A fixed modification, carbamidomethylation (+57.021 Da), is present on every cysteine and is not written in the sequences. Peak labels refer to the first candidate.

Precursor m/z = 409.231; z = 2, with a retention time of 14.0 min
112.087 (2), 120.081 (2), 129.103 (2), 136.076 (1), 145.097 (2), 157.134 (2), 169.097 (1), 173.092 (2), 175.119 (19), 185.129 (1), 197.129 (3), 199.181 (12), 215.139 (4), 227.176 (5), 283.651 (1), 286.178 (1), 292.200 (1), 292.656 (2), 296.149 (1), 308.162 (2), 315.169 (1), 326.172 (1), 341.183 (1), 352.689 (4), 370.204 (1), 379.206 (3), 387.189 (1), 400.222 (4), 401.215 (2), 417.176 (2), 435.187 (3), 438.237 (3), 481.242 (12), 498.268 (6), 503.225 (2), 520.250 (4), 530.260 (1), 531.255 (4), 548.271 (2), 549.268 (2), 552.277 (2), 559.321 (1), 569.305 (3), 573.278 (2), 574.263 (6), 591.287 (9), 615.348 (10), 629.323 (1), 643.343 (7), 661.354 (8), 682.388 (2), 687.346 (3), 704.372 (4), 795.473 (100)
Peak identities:
m/z 112.087: immonium R-NH3
m/z 169.097: b2-NH3+
m/z 175.119: y1+
m/z 308.162: y5-NH3++
m/z 315.169: b3+
m/z 400.222: precursor-H2O++
m/z 530.260: b5+
m/z 615.348: a6+
m/z 643.343: b6+
Putative peptide: KGESQLR [low]
Observed mass: 816.447 Da

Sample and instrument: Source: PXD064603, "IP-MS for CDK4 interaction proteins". The sample derives from Homo sapiens. Flag immunoprecipitation-mass spectrometry was used to find proteins that interact with CDK4, seeking deubiquitinases that control CDK4 stability. HEK-293T cells were transfected with Flag-tagged CDK4 or an empty Flag vector and the anti-Flag pull-downs were compared. Sample conditions: strain: HEK-293T; material: cells; genotype: Flag empty vector; treatment: anti-Flag immunoprecipitation; time: 48 h after transfection; extract: Flag M2-agarose pull-down, SDS-PAGE. Proteins were digested with trypsin. The measurements used Orbitrap Fusion Lumos as the mass spectrometer and HCD for fragmentation.